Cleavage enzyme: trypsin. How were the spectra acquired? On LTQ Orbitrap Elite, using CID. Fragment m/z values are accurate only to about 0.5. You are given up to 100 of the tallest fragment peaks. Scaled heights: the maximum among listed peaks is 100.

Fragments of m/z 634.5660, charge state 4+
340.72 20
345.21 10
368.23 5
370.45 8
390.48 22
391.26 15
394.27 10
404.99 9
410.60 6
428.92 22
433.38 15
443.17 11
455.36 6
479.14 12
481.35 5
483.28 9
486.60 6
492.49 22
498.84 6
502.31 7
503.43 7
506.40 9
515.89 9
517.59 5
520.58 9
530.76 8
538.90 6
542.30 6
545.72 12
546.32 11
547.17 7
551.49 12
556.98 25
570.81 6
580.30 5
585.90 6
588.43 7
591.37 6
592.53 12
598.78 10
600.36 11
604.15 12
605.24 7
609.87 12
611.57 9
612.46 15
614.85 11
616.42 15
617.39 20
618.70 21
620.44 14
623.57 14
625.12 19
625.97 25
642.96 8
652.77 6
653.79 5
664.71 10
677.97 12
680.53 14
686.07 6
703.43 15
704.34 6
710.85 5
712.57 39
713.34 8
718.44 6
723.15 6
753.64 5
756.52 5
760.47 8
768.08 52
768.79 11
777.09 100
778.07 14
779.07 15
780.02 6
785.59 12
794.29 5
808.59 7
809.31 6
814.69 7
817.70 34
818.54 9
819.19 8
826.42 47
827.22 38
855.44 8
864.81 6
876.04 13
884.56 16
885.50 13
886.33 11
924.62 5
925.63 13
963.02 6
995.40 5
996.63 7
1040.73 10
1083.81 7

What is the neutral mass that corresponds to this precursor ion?
By the relation M = (m/z − 1.00728) × 4, M is 2534.235 Da.

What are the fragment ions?
433.38 y3 +EER, 546.32 y4 +L, 712.57 y12(2+), 777.09 y13(2+) +E, 826.42 y14(2+) +V, 876.04 y15(2+) +V, 963.02 y16(2+) +C[+71.0371], 483.28 b4, 611.57 b5 +Q, 884.56 b7 +C[+71.0371]V, 492.49 b8(2+) +V, 556.98 b9(2+) +E, 768.08 y13-H2O(2+), 785.59 b13(2+) or b6

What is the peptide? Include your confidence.
KLQIQC[+71.0371]VVEDDKVGTDM[+15.9949]LEER (confidence 90%)